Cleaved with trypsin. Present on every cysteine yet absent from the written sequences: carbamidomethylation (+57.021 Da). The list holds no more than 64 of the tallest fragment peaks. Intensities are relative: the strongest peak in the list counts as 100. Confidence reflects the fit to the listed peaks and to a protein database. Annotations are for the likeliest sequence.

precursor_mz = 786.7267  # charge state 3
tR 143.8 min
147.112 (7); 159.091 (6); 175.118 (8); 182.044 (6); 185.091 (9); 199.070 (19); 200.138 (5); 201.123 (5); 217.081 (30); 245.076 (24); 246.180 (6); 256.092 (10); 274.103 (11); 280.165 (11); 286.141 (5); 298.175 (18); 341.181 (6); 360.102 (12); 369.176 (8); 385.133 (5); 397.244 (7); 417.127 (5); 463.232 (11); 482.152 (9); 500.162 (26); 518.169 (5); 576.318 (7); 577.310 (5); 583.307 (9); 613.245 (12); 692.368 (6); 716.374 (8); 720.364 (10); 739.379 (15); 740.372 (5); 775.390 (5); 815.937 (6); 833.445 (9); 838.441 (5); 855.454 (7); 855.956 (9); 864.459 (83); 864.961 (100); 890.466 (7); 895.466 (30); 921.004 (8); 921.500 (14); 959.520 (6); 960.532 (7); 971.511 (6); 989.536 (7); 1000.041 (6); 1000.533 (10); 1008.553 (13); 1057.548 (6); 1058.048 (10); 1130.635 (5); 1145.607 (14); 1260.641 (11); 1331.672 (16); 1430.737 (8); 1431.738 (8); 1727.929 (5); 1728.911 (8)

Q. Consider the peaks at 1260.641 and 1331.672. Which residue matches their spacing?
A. The spacing of 71.031 matches alanine (A), whose residue mass is 71.037.

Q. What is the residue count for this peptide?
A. Number of residues: 22.

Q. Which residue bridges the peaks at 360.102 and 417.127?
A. Between the peaks lies a gap of 57.025, matching glycine (G), for which the residue mass is 57.021.

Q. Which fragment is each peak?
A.
y1 147.112
y2 246.180
y4 463.232
y5 576.318
y6 739.379
y7 838.441
y8 895.466
y9 1008.553
y10 1145.607
y11 1260.641
y12 1331.672
y13 1430.737
y15++ 815.937
y16 1727.929
y16++ 864.459
y17++ 921.004
y18++ 971.511
y19++ 1000.041
y20++ 1057.548
b2 245.076
b3 360.102
b4 417.127
b5 518.169
y16-H2O++ 855.454
y16-NH3++ 855.956
b5-H2O 500.162
b6-H2O 613.245
a2 217.081
int. PS 185.091
int. SI 201.123
int. DGT-H2O 256.092
int. DGT 274.103
int. IPS-H2O 280.165
int. VAD 286.141
int. IPS 298.175
int. PSIV 397.244
int. PSIVAD 583.307
y16++ isotope 864.961
y17++ isotope 921.500
y20++ isotope 1058.048
y13 isotope 1431.738

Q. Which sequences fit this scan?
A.
* N[Deamidated]EDGTIPSIVADHIGVYLGCVK: 98%

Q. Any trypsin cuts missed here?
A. Zero missed sites.

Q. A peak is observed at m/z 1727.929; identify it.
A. At m/z 1727.929: y16, corresponding to the last 16 residues (PSIVADHIGVYLGCVK), charge 1+.

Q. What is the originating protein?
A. Transducin/WD40 repeat-like superfamily protein (TWD40-1, F4J0P2), residues 1043 to 1064 (not unique: other genes encoding it, 6).

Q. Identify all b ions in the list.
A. b2, b3, b4 and b5.